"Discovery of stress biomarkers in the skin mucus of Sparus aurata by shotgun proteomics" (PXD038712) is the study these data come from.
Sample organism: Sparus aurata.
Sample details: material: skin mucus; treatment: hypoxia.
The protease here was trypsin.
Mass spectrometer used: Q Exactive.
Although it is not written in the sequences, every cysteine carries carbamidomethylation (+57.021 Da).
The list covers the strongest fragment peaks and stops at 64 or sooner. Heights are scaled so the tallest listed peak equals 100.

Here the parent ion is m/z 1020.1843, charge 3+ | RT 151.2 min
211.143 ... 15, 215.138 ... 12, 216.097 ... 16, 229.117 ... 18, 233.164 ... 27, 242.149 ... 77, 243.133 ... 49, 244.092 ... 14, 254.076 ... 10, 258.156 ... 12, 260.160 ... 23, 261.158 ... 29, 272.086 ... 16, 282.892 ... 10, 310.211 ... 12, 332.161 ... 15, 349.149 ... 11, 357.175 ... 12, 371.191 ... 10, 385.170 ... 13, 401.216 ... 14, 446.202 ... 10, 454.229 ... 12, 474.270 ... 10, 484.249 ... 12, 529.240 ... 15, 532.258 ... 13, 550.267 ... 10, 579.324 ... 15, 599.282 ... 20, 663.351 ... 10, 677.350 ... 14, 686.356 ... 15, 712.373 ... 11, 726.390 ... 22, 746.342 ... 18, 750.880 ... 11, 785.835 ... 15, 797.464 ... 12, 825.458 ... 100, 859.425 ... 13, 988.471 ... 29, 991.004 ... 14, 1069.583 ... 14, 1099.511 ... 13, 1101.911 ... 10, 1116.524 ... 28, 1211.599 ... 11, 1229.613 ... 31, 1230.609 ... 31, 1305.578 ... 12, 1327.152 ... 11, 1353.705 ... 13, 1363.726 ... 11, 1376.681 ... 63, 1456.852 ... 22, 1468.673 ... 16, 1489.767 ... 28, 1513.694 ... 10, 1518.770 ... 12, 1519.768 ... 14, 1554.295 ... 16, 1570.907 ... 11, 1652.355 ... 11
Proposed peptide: IISHQFVPFSNTFIYNAMSQTSATLQL
Confidence in the match: strong
Elemental formula: C140H212N34O41S; Theoretical neutral mass: 3057.5270 Da; Error: +1.3 ppm; Share of listed intensity explained: 34%; Bonds covered: 7 of 26; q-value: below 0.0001; Organism: Sparus aurata; Precursor neutral mass: 3057.531 Da
Fragment ions: 260.160 = y2; 579.324 = b5; 726.390 = b6; 825.458 = b7; 1069.583 = b9; 686.356 = b12++; 1518.770 = b13; 242.149 = y2-H2O; 243.133 = y2-NH3; 677.350 = b12-H2O++; 750.880 = b13-H2O++; 797.464 = a7; 332.161 = internal PFS; 349.149 = internal FSN; 446.202 = internal PFSN; 1519.768 = b13 13C